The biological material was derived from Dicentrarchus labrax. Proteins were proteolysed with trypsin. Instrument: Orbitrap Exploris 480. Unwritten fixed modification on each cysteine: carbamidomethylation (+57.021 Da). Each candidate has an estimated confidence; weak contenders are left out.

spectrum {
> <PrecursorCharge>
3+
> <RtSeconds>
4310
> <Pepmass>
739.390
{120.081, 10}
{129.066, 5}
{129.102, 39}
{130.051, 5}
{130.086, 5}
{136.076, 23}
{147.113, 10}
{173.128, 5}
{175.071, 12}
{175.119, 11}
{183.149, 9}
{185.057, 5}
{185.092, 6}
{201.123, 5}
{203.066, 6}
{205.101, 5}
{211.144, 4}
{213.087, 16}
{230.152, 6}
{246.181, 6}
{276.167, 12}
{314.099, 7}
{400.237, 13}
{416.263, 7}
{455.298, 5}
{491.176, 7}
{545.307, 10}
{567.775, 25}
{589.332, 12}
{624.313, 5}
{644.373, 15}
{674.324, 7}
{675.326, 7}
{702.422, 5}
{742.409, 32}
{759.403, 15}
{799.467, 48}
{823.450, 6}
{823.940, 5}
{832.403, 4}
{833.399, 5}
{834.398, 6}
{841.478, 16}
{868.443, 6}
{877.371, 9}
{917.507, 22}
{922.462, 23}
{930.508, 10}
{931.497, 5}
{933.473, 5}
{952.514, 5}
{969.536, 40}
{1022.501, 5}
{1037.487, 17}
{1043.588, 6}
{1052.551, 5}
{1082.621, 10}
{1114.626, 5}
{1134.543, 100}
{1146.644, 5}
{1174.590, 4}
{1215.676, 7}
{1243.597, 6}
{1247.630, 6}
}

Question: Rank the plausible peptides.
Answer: KNVITADVQIPDYDVEAGLR
How sure: 0.99
Alternatives: -

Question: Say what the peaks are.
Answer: {"y1": 175.119, "y4": 416.263, "y5": 545.307, "y6": 644.373, "y7": 759.403, "y8": 922.462, "y9": 1037.487, "y10": 1134.543, "y10(2+)": 567.775, "y11": 1247.630, "y11(2+)": 624.313, "b4": 455.298, "b7": 742.409, "b8": 841.478, "b9": 969.536, "b10": 1082.621, "b9-NH3": 952.514, "internal-AG": 129.066, "internal-IP-CO": 183.149, "internal-PD-CO": 185.092, "internal-IP": 211.144, "internal-PD": 213.087, "internal-PDYD": 491.176, "immonium Y": 136.076}
Likely also present: ISTNVEETKTALMPIVESVR (3+), giving b2 201.123, y5 589.332, y7 799.467, y8 930.508, y9 1043.588, y10 1114.626, b11 1174.590, y11 1215.676